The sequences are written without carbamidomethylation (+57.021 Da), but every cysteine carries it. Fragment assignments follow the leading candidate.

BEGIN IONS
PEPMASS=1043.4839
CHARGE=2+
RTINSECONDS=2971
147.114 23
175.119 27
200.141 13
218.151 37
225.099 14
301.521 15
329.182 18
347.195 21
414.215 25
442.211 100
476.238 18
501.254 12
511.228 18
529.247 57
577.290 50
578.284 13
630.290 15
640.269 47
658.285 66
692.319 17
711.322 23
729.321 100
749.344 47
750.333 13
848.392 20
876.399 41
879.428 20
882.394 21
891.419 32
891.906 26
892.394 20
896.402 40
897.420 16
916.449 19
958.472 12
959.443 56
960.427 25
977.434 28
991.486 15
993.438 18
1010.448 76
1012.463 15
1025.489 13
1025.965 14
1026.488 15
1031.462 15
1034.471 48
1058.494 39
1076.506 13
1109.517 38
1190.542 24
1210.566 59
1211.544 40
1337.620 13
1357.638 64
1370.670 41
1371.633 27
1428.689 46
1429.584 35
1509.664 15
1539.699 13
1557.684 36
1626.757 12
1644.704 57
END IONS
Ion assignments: 147.114 [y1] | 218.151 [y2] | 347.195 [y3] | 476.238 [y4] | 577.290 [y5] | 692.319 [y6] | 749.344 [y7] | 896.402 [y8] | 1010.448 [y9] | 1109.517 [y10] | 1210.566 [y11] | 1357.638 [y12] | 1428.689 [y13] | 1557.684 [y14] | 891.419 [y16^2] | 442.211 [b3] | 529.247 [b4] | 658.285 [b5] | 729.321 [b6] | 876.399 [b7] | 977.434 [b8] | 1076.506 [b9] | 1190.542 [b10] | 1337.620 [b11] | 1509.664 [b13] | 200.141 [y2-H2O] | 329.182 [y3-H2O] | 993.438 [y9-NH3] | 1539.699 [y14-H2O] | 1626.757 [y15-H2O] | 882.394 [y16-H2O^2] | 511.228 [b4-H2O] | 640.269 [b5-H2O] | 711.322 [b6-H2O] | 959.443 [b8-H2O] | 1058.494 [b9-H2O] | 414.215 [a3] | 630.290 [a5] | 1034.471 [p-H2O^2] | 225.099 [HS internal]
Match: [+27.9949]-LYHSEAFTVNFGDTEEAK
Confidence: probable, 90%
Modifications: formylation on the N-terminus | Precursor error: +9.8 ppm | Explained intensity: 73% | Bonds covered: 16 of 17 | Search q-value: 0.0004 | Species: Homo sapiens | Observed mass: 2084.953 Da | Residues whose order the peaks leave open: L1-Y2

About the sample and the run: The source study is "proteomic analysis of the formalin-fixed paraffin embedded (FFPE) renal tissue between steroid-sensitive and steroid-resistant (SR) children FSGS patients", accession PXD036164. Species of origin: Homo sapiens. Experimental condition: material: kidney biopsy, formalin-fixed paraffin-embedded; clinical group: focal segmental glomerulosclerosis (children). Proteolytic enzyme: trypsin. Acquisition details: instrument Q Exactive HF, fragmentation HCD.